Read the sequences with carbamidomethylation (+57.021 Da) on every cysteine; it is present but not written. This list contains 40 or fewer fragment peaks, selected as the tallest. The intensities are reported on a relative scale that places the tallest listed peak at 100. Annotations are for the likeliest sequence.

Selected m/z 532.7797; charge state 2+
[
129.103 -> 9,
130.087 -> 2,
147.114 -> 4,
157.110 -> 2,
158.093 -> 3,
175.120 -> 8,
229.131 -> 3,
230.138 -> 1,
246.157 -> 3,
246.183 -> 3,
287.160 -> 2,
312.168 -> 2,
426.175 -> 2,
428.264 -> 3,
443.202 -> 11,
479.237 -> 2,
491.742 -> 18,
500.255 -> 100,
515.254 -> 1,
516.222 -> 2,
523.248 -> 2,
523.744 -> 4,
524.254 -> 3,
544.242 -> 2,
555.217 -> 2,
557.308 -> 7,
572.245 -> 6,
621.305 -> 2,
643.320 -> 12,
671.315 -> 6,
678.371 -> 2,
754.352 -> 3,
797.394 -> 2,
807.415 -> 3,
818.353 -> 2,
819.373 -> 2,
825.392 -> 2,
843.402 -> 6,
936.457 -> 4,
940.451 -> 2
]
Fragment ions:
147.114	y1 +K
246.183	y2 +V
678.371	y6
807.415	y7 +E
936.457	y8 +E
819.373	b7
129.103	y1-H2O
130.087	y1-NH3
Proposed sequence: KEETTTEVK
Confidence: 0.90
Mods: none
Formula: C44H77N11O19
Calculated monoisotopic mass: 1063.5397 Da
Matched intensity: 11%
Residues the ladder does not order: T4-E7

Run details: This one is from Arabidopsis thaliana. Sample conditions: strain: Col-0; genotype: wild type; material: seedlings (cotyledons); treatment: lincomycin; time: 6 days after sowing; extract: soluble protein fraction. Protease used: trypsin. Instrument used: Q Exactive.